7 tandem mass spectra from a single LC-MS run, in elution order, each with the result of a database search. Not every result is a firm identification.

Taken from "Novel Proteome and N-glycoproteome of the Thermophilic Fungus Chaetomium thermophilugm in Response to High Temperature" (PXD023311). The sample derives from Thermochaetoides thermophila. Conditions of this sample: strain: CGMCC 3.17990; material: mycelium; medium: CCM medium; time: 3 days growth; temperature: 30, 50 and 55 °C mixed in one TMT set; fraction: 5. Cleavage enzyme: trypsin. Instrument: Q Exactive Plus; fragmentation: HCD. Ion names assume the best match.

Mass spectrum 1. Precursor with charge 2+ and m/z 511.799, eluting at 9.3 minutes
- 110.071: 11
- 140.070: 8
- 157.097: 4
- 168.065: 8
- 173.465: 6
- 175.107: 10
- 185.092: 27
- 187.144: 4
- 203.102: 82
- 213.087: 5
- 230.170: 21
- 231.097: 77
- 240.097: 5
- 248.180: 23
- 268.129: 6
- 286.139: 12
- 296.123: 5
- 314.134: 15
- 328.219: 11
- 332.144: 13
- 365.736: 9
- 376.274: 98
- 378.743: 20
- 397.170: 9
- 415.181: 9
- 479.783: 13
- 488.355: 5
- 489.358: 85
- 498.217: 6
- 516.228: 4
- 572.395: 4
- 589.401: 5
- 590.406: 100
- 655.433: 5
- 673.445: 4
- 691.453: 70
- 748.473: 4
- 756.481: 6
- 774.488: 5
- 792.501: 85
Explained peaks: 376.274 is y(1) | 489.358 is y(2) | 590.406 is y(3) | 691.453 is y(4) | 792.501 is y(5) | 231.097 is b(2) | 332.144 is b(3) | 572.395 is y(3)-H2O | 673.445 is y(4)-H2O | 774.488 is y(5)-H2O | 213.087 is b(2)-H2O | 314.134 is b(3)-H2O | 415.181 is b(4)-H2O | 516.228 is b(5)-H2O | 203.102 is a(2) | 230.170 is tag ion
First choice: TETTTLK[TMT6plex] [99%]
Intensity explained: 75%
From protein: mitochondrial processing peptidase (CTHT_0055060, G0SBW8)

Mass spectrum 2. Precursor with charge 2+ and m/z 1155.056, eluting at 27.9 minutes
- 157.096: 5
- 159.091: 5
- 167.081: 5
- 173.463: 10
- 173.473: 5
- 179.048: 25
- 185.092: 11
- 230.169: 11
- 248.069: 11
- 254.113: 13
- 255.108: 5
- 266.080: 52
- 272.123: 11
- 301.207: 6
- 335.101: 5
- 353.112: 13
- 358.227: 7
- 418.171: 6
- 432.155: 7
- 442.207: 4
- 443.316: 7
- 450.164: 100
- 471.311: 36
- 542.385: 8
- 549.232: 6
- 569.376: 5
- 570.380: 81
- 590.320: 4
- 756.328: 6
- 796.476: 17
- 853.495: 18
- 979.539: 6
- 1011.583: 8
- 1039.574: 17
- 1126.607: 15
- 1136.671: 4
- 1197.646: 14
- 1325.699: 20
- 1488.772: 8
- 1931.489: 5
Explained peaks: 179.048 is y(1) | 266.080 is y(2) | 353.112 is y(3) | 450.164 is y(4) | 549.232 is y(5) | 301.207 is b(1) | 358.227 is b(2) | 471.311 is b(3) | 570.380 is b(4) | 796.476 is b(6) | 853.495 is b(7) | 1039.574 is b(8) | 1126.607 is b(9) | 1197.646 is b(10) | 1325.699 is b(11) | 1488.772 is b(12) | 248.069 is y(2)-H2O | 335.101 is y(3)-H2O | 432.155 is y(4)-H2O | 443.316 is a(3) | 542.385 is a(4) | 1011.583 is a(8) | 157.096 is int(PS-CO) | 167.081 is int(PS-H2O) | 185.092 is int(PS) | 254.113 is int(PSS-H2O) | 272.123 is int(PSS) | 159.091 is imm(W) | 230.169 is tag ion
First choice: [TMT6plex]-AGIVPEGWSAQYGNTVPSSC[Carbamidomethyl] [99%]
Intensity explained: 90%
From protein: Glucoamylase (CTHT_0002240, G0RZA2)

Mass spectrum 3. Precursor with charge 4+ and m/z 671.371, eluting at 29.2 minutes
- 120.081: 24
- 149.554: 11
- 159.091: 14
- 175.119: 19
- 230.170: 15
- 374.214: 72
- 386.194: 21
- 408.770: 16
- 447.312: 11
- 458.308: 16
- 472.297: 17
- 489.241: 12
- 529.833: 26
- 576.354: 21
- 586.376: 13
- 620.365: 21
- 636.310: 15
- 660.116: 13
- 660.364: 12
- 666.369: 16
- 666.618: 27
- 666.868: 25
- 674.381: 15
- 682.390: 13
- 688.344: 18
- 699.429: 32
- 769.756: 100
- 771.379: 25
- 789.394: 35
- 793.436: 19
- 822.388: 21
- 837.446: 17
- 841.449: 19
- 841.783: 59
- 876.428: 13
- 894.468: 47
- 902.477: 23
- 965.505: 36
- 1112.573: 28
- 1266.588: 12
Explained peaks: 175.119 is y(1) | 374.214 is y(4) | 489.241 is y(5) | 636.310 is y(6) | 822.388 is y(7) | 1266.588 is y(11) | 876.428 is y(15)++ | 408.770 is b(3)++ | 529.833 is b(5)++ | 586.376 is b(6)++ | 472.297 is b(8)+++ | 620.365 is b(12)+++ | 682.390 is b(13)+++ | 769.756 is b(15)+++ | 793.436 is b(16)+++ | 699.429 is b(8)-NH3++ | 666.369 is p-H2O++++ | 666.618 is p-NH3++++ | 120.081 is imm(F) | 159.091 is imm(W) | 230.170 is tag ion | 666.868 is p-NH3++++ 13C
First choice: [TMT6plex]-K[TMT6plex]QTIEISRPFAEWFDAAGR via the M+2 peak [99%]
Intensity explained: 56%
From protein: Signal peptidase complex subunit 2 (CTHT_0009190, G0S091)

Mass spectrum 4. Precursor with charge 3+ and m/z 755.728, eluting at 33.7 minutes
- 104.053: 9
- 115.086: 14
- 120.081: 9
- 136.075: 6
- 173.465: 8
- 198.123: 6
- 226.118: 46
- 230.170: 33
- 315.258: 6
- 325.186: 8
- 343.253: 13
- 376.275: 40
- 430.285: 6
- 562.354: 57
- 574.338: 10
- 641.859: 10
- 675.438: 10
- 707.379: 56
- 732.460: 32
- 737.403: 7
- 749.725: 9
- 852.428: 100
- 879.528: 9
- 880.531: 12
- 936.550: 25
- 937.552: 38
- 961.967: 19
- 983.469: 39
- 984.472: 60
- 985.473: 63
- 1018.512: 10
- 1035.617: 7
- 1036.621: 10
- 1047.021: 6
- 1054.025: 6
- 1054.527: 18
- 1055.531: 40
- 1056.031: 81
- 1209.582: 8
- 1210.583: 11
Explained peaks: -
First choice: no reliable match

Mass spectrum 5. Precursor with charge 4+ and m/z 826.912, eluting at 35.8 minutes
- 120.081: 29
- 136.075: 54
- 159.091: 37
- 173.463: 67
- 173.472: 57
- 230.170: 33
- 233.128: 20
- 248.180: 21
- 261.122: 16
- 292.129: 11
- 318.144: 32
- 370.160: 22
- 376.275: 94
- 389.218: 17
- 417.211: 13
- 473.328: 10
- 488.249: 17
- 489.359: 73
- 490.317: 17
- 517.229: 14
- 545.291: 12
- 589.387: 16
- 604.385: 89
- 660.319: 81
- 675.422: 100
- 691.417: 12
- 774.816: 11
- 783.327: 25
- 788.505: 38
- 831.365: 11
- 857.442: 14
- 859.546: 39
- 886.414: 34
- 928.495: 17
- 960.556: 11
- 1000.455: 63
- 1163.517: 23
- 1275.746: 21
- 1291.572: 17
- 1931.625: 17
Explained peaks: 376.275 is y(1) | 489.359 is y(2) | 604.385 is y(3) | 675.422 is y(4) | 788.505 is y(5) | 859.546 is y(6) | 1275.746 is y(10) | 545.291 is b(2) | 660.319 is b(3) | 886.414 is b(5) | 1000.455 is b(6) | 1163.517 is b(7) | 1291.572 is b(8) | 233.128 is int(YP-CO) | 261.122 is int(YP) | 292.129 is int(YQ) | 318.144 is int(PYG) | 417.211 is int(PYGV) | 488.249 is int(PYGVA) | 136.075 is imm(Y) | 159.091 is imm(W) | 230.170 is tag ion
First choice: [TMT6plex]-WEDPENYQNC[Carbamidomethyl]WLYPYGVALADLK[TMT6plex] via the M+2 peak [99%]
Intensity explained: 70%
From protein: alpha-amylase (CTHT_0020660, G0S3D9)

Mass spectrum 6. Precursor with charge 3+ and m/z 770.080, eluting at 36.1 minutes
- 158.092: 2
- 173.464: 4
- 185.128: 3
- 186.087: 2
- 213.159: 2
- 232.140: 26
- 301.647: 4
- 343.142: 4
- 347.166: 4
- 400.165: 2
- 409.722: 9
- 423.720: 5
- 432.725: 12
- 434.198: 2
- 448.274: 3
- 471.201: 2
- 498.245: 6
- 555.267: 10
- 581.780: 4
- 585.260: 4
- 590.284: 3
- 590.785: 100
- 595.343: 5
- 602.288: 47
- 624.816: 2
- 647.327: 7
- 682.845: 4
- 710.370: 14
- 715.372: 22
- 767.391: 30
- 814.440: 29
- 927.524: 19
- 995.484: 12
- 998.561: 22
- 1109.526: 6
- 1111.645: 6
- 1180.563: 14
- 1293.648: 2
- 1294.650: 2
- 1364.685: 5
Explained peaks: 232.140 is y(2) | 347.166 is y(3) | 434.198 is y(4) | 602.288 is y(6) | 301.647 is y(6)++ | 715.372 is y(7) | 814.440 is y(8) | 927.524 is y(9) | 998.561 is y(10) | 1111.645 is y(11) | 448.274 is b(2) | 595.343 is b(3) | 710.370 is b(4) | 767.391 is b(5) | 158.092 is y(1)-NH3 | 585.260 is y(6)-NH3 | 995.484 is y(19)-NH3++ | 185.128 is int(AL) | 186.087 is int(NA) | 213.159 is int(IV)
First choice: [TMT6plex]-AFFDGPM[Oxidation]NALAIVLPASN[Deamidated]GR via the M+1 peak [65%]

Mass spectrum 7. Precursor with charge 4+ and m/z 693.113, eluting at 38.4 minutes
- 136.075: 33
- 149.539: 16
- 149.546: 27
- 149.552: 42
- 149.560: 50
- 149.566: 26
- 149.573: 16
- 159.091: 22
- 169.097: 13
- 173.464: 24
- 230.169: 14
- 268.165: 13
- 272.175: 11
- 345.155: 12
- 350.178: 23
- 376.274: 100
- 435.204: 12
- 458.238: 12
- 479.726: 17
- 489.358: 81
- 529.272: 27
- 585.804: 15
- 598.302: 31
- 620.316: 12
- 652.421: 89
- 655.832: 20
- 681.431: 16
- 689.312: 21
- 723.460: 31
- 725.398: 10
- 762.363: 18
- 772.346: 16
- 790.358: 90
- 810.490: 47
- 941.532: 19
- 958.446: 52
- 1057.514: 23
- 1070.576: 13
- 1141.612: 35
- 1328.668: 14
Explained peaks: 376.274 is y(1) | 489.358 is y(2) | 652.421 is y(3) | 723.460 is y(4) | 810.490 is y(5) | 941.532 is y(6) | 1070.576 is y(7) | 1141.612 is y(8) | 689.312 is b(4) | 790.358 is b(5) | 958.446 is b(7) | 1057.514 is b(8) | 1328.668 is b(11) | 772.346 is b(5)-H2O | 762.363 is a(5) | 169.097 is int(PA) | 268.165 is int(PAV) | 345.155 is int(SAW) | 458.238 is int(LSAW) | 136.075 is imm(Y) | 159.091 is imm(W) | 230.169 is tag ion
First choice: [TMT6plex]-SPDC[Carbamidomethyl]TPAVLSAWIAEMSAYIK[TMT6plex] via the M+1 peak [99%]
Intensity explained: 66%
From protein: Mannan endo-1,4-beta-mannosidase A (CTHT_0000550, G0RYT9)